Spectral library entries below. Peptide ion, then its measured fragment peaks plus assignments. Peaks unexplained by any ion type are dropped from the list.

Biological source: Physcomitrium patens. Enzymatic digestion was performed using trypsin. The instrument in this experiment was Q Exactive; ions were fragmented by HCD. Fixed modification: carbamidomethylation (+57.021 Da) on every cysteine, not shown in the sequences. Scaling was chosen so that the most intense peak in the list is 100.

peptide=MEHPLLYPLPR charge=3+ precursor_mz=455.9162
m/z:110.072 height:13 id:H immonium
m/z:136.076 height:100 id:Y immonium
m/z:175.119 height:15 id:y1
m/z:183.149 height:14 id:PL-CO internal
m/z:211.144 height:10 id:PL internal
m/z:241.659 height:19 id:y4²⁺
m/z:255.145 height:19 id:y2-NH3
m/z:272.172 height:28 id:y2
m/z:304.647 height:4 id:b5²⁺
m/z:380.141 height:5 id:b3-H2O
m/z:385.256 height:11 id:y3
m/z:398.150 height:18 id:b3
m/z:482.308 height:72 id:y4
m/z:608.284 height:18 id:b5
m/z:645.369 height:6 id:y5
m/z:693.371 height:6 id:a6
m/z:721.369 height:20 id:b6
Match probability: 0.99

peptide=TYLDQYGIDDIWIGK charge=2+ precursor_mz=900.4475
m/z:101.071 height:16 id:Q immonium
m/z:136.076 height:22 id:Y immonium
m/z:147.113 height:14 id:y1
m/z:186.123 height:18 id:y2-H2O
m/z:204.133 height:35 id:y2
m/z:237.123 height:100 id:a2
m/z:265.117 height:72 id:b2
m/z:317.216 height:23 id:y3
m/z:503.296 height:18 id:y4
m/z:846.438 height:17 id:y7
m/z:1016.541 height:29 id:y9
m/z:1179.608 height:19 id:y10
m/z:1180.604 height:22 id:y10 M+1
m/z:1181.613 height:32 id:y10 M+2
m/z:1422.672 height:18 id:y12
Match probability: 0.99